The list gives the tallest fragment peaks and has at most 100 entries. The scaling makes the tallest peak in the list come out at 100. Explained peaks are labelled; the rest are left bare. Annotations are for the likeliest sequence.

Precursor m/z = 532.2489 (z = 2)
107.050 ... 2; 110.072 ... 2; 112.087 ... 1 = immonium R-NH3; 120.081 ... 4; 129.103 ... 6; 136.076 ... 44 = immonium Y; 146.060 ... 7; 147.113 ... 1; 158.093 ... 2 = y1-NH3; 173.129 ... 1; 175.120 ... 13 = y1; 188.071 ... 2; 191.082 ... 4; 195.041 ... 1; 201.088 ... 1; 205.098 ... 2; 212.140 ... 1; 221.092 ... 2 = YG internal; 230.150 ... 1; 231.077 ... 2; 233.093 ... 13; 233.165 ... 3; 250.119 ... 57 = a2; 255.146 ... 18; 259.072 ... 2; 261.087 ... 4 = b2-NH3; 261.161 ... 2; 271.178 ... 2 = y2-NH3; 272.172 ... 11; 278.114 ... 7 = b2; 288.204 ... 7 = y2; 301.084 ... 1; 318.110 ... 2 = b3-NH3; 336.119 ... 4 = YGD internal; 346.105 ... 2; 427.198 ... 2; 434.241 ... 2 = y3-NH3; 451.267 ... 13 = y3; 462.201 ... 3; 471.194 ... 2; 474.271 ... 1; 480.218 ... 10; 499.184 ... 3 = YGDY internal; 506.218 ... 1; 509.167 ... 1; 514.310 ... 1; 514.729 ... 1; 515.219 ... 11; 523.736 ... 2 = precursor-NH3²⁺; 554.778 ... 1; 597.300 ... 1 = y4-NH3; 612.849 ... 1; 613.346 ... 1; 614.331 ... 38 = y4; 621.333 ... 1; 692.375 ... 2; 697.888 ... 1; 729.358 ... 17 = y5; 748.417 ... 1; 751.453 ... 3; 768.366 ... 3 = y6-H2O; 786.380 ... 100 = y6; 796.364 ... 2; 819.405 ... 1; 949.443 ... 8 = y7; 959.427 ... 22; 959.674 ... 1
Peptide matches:
1) NYGDYYIR [confident]
Formula: C49H66N12O15
Calculated monoisotopic mass: 1062.4771 Da
Mass error: +5.8 ppm
Explained intensity: 67%
Bond coverage: 7 of 7
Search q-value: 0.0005
Protein: Phytoene dehydrogenase-like protein (MMP0146, Q6M0X2)
Protein positions: 80-87
Organism: Methanococcus maripaludis
Residues whose order the peaks leave open: none

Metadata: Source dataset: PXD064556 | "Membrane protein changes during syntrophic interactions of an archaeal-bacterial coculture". Organisms in this study: Nitratidesulfovibrio vulgaris str. Hildenborough and Methanococcus maripaludis S2. Sample conditions: treatment: monoculture; material: whole cells; medium: CCMA medium, anaerobic, 37 °C; time: stationary phase. Digestion: trypsin. The spectra come from Orbitrap Exploris 480, and fragmentation was by HCD.